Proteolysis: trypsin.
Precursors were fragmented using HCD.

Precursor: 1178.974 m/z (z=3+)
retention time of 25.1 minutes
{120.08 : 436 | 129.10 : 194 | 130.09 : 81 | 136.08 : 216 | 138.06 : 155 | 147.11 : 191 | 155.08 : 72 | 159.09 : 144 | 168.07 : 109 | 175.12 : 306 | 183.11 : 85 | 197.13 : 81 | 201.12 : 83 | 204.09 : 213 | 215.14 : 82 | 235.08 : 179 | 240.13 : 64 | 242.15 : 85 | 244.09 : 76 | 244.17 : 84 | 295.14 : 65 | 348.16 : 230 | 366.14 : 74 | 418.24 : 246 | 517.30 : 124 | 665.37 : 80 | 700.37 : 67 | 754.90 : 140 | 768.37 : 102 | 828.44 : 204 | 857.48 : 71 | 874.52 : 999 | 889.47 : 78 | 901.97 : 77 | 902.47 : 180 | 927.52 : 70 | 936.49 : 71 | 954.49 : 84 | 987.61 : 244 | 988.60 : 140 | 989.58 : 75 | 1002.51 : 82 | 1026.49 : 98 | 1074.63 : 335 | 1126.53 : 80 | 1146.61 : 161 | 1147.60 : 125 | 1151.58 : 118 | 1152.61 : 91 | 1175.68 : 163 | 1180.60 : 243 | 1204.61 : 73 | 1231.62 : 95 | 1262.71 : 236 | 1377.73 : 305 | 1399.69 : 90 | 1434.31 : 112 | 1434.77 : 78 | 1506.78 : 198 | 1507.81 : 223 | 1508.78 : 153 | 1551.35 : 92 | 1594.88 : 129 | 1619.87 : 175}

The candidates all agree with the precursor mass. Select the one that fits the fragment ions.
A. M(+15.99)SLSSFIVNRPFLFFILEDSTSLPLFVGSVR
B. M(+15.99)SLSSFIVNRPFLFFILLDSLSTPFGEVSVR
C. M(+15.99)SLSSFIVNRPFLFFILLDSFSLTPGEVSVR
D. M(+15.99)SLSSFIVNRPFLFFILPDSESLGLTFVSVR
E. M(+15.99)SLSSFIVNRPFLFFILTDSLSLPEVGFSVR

The answer is A, M(+15.99)SLSSFIVNRPFLFFILEDSTSLPLFVGSVR. Compare the matched b and y ions: 19 for A, 10 for B, 10 for C, 10 for D and 10 for E.

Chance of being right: 0.90
Peak identities: 120.08 = immonium F, 175.12 = y1, 183.11 = internal SL-H2O, 201.12 = internal SL, 235.08 = b2, 295.14 = internal FF, 348.16 = b3, 418.24 = y4, 517.30 = y5, 754.90 = b13²⁺, 828.44 = b14²⁺, 857.48 = y8-NH3, 874.52 = y8, 901.97 = b15²⁺, 987.61 = y9, 1074.63 = y10, 1151.58 = b10, 1175.68 = y11, 1180.60 = b20²⁺, 1231.62 = b11-NH3, 1262.71 = y12, 1377.73 = y13, 1506.78 = y14, 1508.78 = b13, 1619.87 = y15